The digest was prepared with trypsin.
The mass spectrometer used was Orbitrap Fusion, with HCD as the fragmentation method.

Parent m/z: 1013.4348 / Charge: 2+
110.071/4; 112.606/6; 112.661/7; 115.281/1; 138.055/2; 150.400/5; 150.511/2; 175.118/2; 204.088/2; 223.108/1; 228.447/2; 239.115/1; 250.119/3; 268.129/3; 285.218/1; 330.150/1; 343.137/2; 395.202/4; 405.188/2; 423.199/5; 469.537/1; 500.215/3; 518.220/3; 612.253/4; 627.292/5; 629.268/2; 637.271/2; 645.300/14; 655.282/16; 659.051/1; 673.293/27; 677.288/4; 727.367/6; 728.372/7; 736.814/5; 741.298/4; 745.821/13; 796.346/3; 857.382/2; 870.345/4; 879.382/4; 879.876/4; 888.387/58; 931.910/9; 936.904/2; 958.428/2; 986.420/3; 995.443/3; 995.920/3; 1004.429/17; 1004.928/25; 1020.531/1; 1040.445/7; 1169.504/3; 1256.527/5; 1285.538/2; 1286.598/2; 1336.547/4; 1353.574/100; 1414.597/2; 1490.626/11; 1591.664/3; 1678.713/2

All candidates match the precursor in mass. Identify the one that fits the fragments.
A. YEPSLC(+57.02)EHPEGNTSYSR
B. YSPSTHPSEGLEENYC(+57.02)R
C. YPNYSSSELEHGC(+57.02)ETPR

B, peptide YSPSTHPSEGLEENYC(+57.02)R.

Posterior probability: 0.99
Ion assignments: 110.07 = imm. H | 175.12 = y1 | 223.11 = a2 | 239.12 = int. TH | 330.15 = b3-H2O | 423.20 = int. PSTH | 518.22 = b5-H2O | 612.25 = y4 | 645.30 = a6 | 655.28 = b6-H2O | 673.29 = b6 | 677.29 = y11^2+ | 736.81 = y12-H2O^2+ | 741.30 = y5 | 745.82 = y12^2+ | 796.35 = y13^2+ | 857.38 = b8 | 870.35 = y6 | 879.38 = y15-H2O^2+ | 879.88 = y15-NH3^2+ | 888.39 = y15^2+ | 931.91 = y16^2+ | 958.43 = a9 | 986.42 = b9 | 1004.43 = precursor-H2O^2+ | 1004.93 = precursor-NH3^2+ | 1040.45 = y8 | 1169.50 = y9 | 1256.53 = y10 | 1336.55 = y11-NH3 | 1353.57 = y11 | 1414.60 = b13 | 1490.63 = y12 | 1591.66 = y13 | 1678.71 = y14